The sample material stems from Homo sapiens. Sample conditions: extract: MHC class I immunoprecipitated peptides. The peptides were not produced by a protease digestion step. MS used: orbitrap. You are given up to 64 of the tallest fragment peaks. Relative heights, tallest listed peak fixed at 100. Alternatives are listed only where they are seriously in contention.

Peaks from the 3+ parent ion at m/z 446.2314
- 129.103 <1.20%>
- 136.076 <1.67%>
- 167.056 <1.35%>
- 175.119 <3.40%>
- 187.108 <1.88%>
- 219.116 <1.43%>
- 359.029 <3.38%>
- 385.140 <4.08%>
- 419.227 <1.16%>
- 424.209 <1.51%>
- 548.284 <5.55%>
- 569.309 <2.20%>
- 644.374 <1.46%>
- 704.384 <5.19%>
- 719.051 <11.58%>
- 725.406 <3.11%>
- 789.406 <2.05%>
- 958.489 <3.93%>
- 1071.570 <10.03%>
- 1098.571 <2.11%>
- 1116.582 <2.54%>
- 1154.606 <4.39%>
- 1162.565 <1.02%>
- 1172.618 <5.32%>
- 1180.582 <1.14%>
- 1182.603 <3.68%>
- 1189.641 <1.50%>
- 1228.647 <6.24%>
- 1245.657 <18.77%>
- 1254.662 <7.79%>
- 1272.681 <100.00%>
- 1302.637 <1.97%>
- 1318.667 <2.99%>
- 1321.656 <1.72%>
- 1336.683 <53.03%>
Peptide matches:
#1 M[+15.9949]TIRDRPFER: 90%
PTMs: oxidation on M1
Monoisotopic mass: 1335.6718 Da
Precursor error: +0.5 ppm
Explained intensity: 35%
Protein: Syntenin-1 (SDCBP, O00560)
Protein positions: 188-197
Taxon: Homo sapiens
Measured neutral mass: 1335.672 Da
Stretches of unproven order: T2-D5, P7-E9
Annotated peaks: 175.119 -> y1, 548.284 -> y4, 704.384 -> y5, 1189.641 -> y9, 789.406 -> b6, 1162.565 -> b9, 958.489 -> y7-NH3, 1071.570 -> y8-NH3, 1172.618 -> y9-NH3, 569.309 -> b5-CH4SO, 725.406 -> b6-CH4SO, 1098.571 -> b9-CH4SO, 1336.683 -> prec